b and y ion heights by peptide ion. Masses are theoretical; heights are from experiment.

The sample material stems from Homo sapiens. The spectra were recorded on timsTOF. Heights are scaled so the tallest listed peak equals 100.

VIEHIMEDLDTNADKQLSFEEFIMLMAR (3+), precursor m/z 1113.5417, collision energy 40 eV
377.197	58	y3
479.261	78	b4
592.345	42	b5
621.321	45	y5
723.386	31	b6
926.941	65	b16^2
983.483	66	b17^2
1026.999	85	b18^2
1072.529	54	y18^2
1080.539	100	b9
1100.533	49	b19^2
1139.559	42	y9
1165.054	50	b20^2
1186.585	87	y20^2
1195.566	63	b10
1303.110	49	b22^2
1430.682	58	y24^2
1481.694	52	b13
1582.753	37	b27^2

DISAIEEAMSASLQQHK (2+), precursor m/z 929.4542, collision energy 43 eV
229.118	72	b2
284.172	48	y2
316.150	49	b3
387.187	100	b4
412.230	70	y3
500.271	68	b5
540.289	39	y4
629.314	74	b6
653.373	93	y5
740.405	34	y6
758.357	21	b7
811.442	70	y7
829.394	28	b8
898.474	38	y8
960.434	45	b9
1029.515	74	y9
1047.466	28	b10
1100.552	46	y10
1118.503	18	b11
1229.594	24	y11
1358.637	30	y12

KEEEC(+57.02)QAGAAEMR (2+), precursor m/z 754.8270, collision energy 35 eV
258.145	87	b2
306.159	28	y2
387.187	64	b3
435.202	100	y3
506.239	90	y4
516.230	36	b4
577.276	82	y5
634.298	45	y6
676.261	61	b5
705.335	54	y7
833.393	61	y8
875.356	62	b7
932.378	61	b8
993.424	25	y9
1074.452	48	b10
1122.467	25	y10
1203.495	49	b11
1251.509	41	y11
1334.535	36	b12
1380.552	25	y12

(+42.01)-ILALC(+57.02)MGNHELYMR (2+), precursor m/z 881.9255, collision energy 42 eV
269.186	39	b2
340.223	39	b3
469.223	100	y3
582.307	33	y4
613.338	41	b5
711.349	84	y5
848.408	37	y6
915.443	18	b8
962.451	27	y7
1019.473	44	y8
1052.502	27	b9
1150.513	35	y9
1181.544	48	b10
1310.544	55	y10
1423.628	37	y11
1494.665	41	y12

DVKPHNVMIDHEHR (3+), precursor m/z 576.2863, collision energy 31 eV
289.643	52	y4^2
312.178	93	y2
346.180	54	b6^2
347.157	69	y5^2
395.714	78	b7^2
403.699	59	y6^2
440.250	36	b4
441.220	25	y3
461.234	30	b8^2
469.219	41	y7^2
517.776	91	b9^2
575.775	37	y9^2
577.309	55	b5
578.279	75	y4
643.819	54	b11^2
644.304	89	y10^2
691.352	38	b6
692.831	100	y11^2
693.306	80	y5
708.340	72	b12^2
756.878	82	y12^2
776.870	53	b13^2
790.421	20	b7
806.390	18	y6
806.412	23	y13^2
921.461	21	b8
937.431	12	y7
1034.545	17	b9
1036.499	21	y8
1149.572	11	b10
1150.542	23	y9

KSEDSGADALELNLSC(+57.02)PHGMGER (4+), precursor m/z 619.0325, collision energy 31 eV
304.162	28	y2
472.197	81	y8^2
492.223	87	y4
515.713	82	y9^2
549.245	21	y5
572.255	70	y10^2
604.257	50	b6
629.277	58	y11^2
675.294	35	b7
685.819	100	y12^2
686.304	52	y6
750.340	45	y13^2
783.357	23	y7
790.321	35	b8
861.358	38	b9
943.387	48	y8
974.443	31	b10
1030.419	55	y9
1103.485	32	b11
1143.503	45	y10
1257.546	36	y11

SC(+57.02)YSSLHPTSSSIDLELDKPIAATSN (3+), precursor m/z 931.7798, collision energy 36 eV
248.070	100	b2
321.140	37	y3
392.178	70	y4
411.133	71	b3
463.215	49	y5
636.346	76	y12^2
673.352	30	y7
704.314	92	b13^2
761.828	86	b14^2
801.446	55	y8
818.370	45	b15^2
916.473	31	y9
1029.557	29	y10
1060.994	36	b19^2
1158.600	23	y11
1166.062	24	b21^2
1192.103	97	y23^2
1237.099	55	b23^2
1287.623	66	b24^2
1407.621	21	b13

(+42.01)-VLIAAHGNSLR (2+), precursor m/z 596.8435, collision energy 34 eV
255.170	61	b2
368.254	96	b3
439.292	59	b4
489.278	98	y4
510.329	53	b5
546.299	77	y5
683.358	46	y6
704.409	42	b7
754.395	57	y7
818.452	71	b8
825.433	66	y8
938.517	59	y9
1051.601	100	y10

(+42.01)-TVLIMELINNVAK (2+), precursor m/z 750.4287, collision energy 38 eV
243.134	25	b2
356.218	56	b3
431.261	41	y4
469.302	53	b4
545.304	47	y5
600.343	42	b5
658.388	100	y6
729.385	24	b6
771.472	51	y7
842.469	16	b7
900.515	12	y8
1031.555	14	y9
1144.639	24	y10
1257.724	25	y11